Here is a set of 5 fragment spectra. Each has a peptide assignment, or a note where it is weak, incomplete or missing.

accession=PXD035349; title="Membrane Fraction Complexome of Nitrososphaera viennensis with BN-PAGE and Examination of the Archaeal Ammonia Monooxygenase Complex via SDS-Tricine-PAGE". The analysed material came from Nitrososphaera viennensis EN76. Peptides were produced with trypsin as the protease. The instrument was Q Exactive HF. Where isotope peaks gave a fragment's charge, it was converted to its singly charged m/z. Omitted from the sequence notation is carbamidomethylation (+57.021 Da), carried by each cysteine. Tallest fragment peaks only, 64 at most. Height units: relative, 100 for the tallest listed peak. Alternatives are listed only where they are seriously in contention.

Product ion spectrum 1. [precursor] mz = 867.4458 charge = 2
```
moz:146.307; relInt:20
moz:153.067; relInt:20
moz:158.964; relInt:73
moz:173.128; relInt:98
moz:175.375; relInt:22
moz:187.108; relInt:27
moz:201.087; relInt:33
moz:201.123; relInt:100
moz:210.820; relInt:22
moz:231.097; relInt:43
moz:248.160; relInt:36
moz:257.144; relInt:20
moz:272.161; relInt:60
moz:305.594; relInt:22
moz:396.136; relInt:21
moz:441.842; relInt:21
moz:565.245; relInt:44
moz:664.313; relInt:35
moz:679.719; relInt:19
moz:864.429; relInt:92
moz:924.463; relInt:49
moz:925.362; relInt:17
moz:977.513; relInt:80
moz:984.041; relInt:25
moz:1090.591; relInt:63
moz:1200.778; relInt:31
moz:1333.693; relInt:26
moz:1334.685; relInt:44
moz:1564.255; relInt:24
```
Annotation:
248.160 y2 +TK
565.245 y5 +SDD
664.313 y6 +V
864.429 y8 +SL
977.513 y9 +L
1090.591 y10 +L
1333.693 y13 +N[Deamidated]GA
201.123 b2 +SI
272.161 b3 +A
173.128 a2
187.108 int VS
201.087 int AE
Suggested sequence: SIAEN[Deamidated]GALLSLVSDDTK
P(correct): 0.90

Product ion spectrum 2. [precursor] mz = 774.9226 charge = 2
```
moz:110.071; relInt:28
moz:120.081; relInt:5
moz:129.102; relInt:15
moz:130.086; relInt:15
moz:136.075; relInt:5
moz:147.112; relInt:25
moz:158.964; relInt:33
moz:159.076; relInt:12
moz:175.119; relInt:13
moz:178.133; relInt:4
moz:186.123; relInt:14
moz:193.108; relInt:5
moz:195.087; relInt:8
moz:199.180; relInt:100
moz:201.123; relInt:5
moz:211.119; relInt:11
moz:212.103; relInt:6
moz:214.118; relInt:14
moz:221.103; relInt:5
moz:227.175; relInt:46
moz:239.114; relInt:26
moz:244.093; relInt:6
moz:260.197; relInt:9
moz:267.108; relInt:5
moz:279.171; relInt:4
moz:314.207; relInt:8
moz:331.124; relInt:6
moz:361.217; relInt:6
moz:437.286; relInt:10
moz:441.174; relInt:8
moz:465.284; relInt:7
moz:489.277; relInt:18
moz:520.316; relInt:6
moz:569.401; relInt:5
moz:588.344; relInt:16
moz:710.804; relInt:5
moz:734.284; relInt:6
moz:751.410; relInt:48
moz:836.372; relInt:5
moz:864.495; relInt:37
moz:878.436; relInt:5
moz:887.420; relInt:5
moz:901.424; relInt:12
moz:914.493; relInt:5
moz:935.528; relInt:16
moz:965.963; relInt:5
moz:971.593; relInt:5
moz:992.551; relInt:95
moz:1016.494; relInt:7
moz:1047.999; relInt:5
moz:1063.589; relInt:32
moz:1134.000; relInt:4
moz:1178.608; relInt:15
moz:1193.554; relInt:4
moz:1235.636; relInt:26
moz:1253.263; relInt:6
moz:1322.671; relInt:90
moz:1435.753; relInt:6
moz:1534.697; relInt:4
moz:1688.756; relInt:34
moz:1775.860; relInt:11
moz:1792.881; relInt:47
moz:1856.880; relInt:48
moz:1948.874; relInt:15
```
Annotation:
175.119 y1 +R
361.217 y3 +SV
489.277 y4 +Q
588.344 y5 +V
751.410 y6 +Y
864.495 y7 +L
935.528 y8 +A
992.551 y9 +G
1063.589 y10 +A
1178.608 y11 +N[Deamidated]
1235.636 y12 +G
1322.671 y13 +S
1435.753 y14 +L
227.175 b2 +IL
314.207 b3 +S
199.180 a2
201.123 int LS
244.093 int GN[Deamidated]A
331.124 int SGN[Deamidated]A
136.075 Y immonium
Suggested sequence: ILSGN[Deamidated]AGALYVQSVR
P(correct): 0.99

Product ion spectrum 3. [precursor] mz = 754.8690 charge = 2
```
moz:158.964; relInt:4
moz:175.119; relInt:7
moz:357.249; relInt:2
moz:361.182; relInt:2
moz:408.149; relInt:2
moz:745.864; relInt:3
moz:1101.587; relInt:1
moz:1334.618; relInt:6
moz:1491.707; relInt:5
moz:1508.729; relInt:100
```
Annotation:
175.119 y1 +R
361.182 y3 +AD
1101.587 y10
408.149 b4
1334.618 b13
745.864 precursor-H2O^2
1508.729 precursor
Suggested sequence: AAQDVEAIKAEADR with a sodium ion in place of a proton (+21.982 Da); the site is not settled
P(correct): 0.40
Close rivals: none of these, probability 0.60

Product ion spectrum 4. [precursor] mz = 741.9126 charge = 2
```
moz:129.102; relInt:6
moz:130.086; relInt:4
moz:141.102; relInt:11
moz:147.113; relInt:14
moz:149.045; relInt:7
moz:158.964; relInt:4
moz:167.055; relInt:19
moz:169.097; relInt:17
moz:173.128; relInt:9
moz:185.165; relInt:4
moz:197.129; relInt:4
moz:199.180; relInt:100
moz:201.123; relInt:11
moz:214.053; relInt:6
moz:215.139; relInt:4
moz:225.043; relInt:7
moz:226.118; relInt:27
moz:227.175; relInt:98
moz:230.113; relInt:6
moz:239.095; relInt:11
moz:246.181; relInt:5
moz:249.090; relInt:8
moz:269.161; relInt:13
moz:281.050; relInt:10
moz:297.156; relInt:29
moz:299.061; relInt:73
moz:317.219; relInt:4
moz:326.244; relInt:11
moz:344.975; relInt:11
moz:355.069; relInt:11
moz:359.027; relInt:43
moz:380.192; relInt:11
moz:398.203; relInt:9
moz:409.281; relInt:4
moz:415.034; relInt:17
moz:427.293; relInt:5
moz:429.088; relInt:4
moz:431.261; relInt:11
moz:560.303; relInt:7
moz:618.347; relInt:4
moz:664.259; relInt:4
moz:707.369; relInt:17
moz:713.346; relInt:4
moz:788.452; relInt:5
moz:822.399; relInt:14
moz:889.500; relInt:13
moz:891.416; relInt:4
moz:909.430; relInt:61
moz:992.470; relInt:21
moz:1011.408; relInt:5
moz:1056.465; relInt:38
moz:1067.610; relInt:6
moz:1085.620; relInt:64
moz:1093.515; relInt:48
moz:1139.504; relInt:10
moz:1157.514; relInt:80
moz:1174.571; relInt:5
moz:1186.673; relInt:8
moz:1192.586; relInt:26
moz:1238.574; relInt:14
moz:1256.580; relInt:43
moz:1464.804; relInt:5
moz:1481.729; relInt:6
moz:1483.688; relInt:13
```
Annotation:
147.113 y1 +K
618.347 y5
788.452 y7 +GL
889.500 y8 +T
1085.620 y10 +PV
1186.673 y11 +T
169.097 b2 +[Delta:H(2)C(2)]-AA
226.118 b3 +G
297.156 b4 +A
398.203 b5 +T
129.102 y1-H2O
130.086 y1-NH3
1067.610 y10-H2O
380.192 b5-H2O
141.102 a2
269.161 a4
Suggested sequence: [Delta:H(2)C(2)]-AAGATPVTGLEQTLK
P(correct): 0.85
Close rivals: none of these, probability 0.15

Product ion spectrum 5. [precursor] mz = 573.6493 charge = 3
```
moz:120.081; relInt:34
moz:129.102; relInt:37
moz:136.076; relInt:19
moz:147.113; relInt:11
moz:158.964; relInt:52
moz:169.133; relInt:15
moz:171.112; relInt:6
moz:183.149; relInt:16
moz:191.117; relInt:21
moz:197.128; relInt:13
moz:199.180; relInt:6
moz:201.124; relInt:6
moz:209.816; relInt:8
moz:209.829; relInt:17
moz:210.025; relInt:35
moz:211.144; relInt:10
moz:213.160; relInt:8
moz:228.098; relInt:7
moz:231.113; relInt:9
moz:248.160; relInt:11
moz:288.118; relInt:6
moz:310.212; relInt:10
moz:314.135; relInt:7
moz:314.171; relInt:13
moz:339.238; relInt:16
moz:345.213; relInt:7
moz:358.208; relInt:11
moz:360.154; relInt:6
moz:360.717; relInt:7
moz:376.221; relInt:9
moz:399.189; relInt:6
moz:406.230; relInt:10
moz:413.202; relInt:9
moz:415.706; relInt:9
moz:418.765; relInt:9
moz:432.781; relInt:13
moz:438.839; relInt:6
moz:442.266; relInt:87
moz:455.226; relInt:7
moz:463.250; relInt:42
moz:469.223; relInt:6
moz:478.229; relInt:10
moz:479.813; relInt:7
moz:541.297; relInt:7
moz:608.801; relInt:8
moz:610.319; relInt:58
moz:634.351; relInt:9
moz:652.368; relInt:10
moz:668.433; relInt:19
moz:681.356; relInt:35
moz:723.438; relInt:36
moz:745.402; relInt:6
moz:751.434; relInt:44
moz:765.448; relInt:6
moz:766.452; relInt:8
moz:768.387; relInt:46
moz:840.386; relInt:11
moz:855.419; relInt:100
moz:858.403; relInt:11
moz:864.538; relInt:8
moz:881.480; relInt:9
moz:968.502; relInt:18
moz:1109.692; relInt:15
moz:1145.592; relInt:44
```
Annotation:
147.113 y1 +K
248.160 y2 +T
406.230 y4 +GT
463.250 y5 +G
610.319 y6 +F
681.356 y7 +A
768.387 y8 +S
855.419 y9 +S
968.502 y10 +L
541.297 y16^3
211.144 b2 +PL
339.238 b3 +K
652.368 b6 +PTD
751.434 b7 +V
376.221 b7^2
129.102 y1-H2O
634.351 b6-H2O
183.149 a2
723.438 a7
201.124 int LS
213.160 int VL
314.135 int PTD
413.202 int PTDV
120.081 F immonium
Suggested sequence: PLKPTDVLSSAFGGTTK
P(correct): 0.99